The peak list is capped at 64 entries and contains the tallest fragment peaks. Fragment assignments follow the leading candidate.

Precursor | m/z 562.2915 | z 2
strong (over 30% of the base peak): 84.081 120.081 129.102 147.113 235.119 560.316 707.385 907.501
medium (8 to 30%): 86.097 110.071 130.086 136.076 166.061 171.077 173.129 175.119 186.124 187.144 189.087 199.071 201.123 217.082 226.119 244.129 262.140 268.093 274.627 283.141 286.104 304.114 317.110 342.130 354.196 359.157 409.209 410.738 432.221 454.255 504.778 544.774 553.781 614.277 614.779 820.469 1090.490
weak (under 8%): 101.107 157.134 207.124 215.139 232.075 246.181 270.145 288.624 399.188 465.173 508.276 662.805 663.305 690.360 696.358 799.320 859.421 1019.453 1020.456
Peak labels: 175.12 (y1), 432.22 (y3), 560.32 (y4), 707.39 (y5), 354.20 (y5 2+), 820.47 (y6), 410.74 (y6 2+), 907.50 (y7), 454.26 (y7 2+), 504.78 (y8 2+), 217.08 (b2), 304.11 (b3), 690.36 (y5-NH3), 199.07 (b2-H2O), 286.10 (b3-H2O), 399.19 (b4-H2O), 189.09 (a2), 553.78 (precursor-NH3 2+), 173.13 (internal SL-CO), 201.12 (internal SL), 84.08 (imm(K-NH3)), 86.10 (imm(L/I)), 101.11 (imm(K)), 120.08 (imm(F))
Best match: N[Deamidated]TSLFKQER (0.99)
Error: +1.3 ppm
Explained intensity: 50%

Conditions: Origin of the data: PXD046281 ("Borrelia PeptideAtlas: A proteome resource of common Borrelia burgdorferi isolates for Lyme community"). Species of origin: Borreliella burgdorferi. Experimental condition: run type: fraction series; strain: B31-5A4; extract: total proteome, high pH reversed-phase fractionation; fraction: fraction 12.